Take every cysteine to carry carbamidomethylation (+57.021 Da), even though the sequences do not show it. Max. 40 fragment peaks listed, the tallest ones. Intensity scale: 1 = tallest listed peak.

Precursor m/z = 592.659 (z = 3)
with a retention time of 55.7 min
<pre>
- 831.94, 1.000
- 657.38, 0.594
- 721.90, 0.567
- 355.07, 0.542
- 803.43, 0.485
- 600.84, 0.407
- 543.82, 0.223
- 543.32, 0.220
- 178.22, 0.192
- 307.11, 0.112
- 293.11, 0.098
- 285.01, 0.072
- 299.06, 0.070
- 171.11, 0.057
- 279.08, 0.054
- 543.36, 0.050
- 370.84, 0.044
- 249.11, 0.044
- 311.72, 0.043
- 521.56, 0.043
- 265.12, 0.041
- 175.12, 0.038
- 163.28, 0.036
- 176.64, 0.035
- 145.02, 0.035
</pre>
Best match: LGYELDSLRGELAALR
Match confidence: almost certain, 99%
PTMs: none
Calculated monoisotopic mass: 1774.9577 Da
Explained intensity: 74%
Protein match: DivIVA domain-containing protein (MSMEG_5083, A0R2E5)
Residues: 78-93
Species: Mycolicibacterium smegmatis
Precursor neutral mass: 1774.955 Da
Order not fixed by the main ion series: S7-E11, L12-L15
Peak assignments:
- 175.12: y1 +R
- 543.36: y5
- 543.32: y10(2+)
- 600.84: y11(2+) +D
- 657.38: y12(2+) +L
- 721.90: y13(2+) +E
- 803.43: y14(2+) +Y
- 831.94: y15(2+) +G
- 171.11: b2 +LG
- 265.12: YE-CO internal
- 293.11: YE internal
- 543.82: y10(2+) iso1

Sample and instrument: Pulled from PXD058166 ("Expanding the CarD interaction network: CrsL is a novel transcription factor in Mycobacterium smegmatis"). Sample origin: Mycolicibacterium smegmatis. Sample conditions: material: cells; genotype: CarD-FLAG; treatment: anhydrotetracycline induction; dose: 1 ng/mL anhydrotetracycline; time: stationary phase (24 h); medium: Middlebrook 7H9 with 0.2% glycerol and 0.05% Tween 80; extract: anti-FLAG immunoprecipitation eluate. The enzyme used for digestion was trypsin. Spectra from Orbitrap Fusion Lumos, fragmentation method HCD.